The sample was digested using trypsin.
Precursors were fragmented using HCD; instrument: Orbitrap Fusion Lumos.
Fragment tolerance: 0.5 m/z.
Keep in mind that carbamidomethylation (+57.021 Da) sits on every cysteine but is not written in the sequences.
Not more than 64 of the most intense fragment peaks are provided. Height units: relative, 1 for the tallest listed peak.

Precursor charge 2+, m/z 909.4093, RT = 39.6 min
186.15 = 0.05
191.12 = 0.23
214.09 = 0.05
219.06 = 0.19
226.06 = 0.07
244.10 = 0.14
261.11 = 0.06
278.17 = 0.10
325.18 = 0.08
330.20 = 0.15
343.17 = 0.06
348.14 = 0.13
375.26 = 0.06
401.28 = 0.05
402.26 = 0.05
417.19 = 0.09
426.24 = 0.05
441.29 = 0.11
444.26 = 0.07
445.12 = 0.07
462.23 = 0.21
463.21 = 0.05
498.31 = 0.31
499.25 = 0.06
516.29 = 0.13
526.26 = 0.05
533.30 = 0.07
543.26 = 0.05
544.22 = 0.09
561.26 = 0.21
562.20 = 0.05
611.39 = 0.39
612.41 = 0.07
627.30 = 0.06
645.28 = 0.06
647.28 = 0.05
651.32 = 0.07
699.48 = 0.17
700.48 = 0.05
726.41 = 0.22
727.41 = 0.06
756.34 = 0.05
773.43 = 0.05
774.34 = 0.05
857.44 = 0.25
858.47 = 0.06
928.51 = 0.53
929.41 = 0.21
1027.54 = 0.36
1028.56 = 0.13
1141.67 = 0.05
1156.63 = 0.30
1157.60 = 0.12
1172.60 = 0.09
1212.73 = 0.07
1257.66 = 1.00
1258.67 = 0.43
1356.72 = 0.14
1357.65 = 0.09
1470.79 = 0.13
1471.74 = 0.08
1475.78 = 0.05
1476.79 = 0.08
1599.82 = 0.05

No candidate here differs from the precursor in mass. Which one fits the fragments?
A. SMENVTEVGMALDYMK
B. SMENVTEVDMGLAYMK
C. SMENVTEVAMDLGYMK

C fits best.

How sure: 99%
Peak assignments: 278.17 y(2), 441.29 y(3), 498.31 y(4), 611.39 y(5), 726.41 y(6), 857.44 y(7), 928.51 y(8), 1027.54 y(9), 1156.63 y(10), 1257.66 y(11), 1356.72 y(12), 1470.79 y(13), 1599.82 y(14), 219.06 b(2), 348.14 b(3), 462.23 b(4), 561.26 b(5), 261.11 y(2)-NH3, 330.20 b(3)-H2O, 444.26 b(4)-H2O, 445.12 b(4)-NH3, 543.26 b(5)-H2O, 544.22 b(5)-NH3, 645.28 b(6)-NH3, 773.43 b(7)-H2O, 774.34 b(7)-NH3, 191.12 a(2), 533.30 a(5), 463.21 b(4) 13C, 499.25 y(4) 13C, 562.20 b(5) 13C, 612.41 y(5) 13C, 727.41 y(6) 13C, 858.47 y(7) 13C, 929.41 y(8) 13C, 1028.56 y(9) 13C, 1157.60 y(10) 13C, 1258.67 y(11) 13C, 1357.65 y(12) 13C, 1471.74 y(13) 13C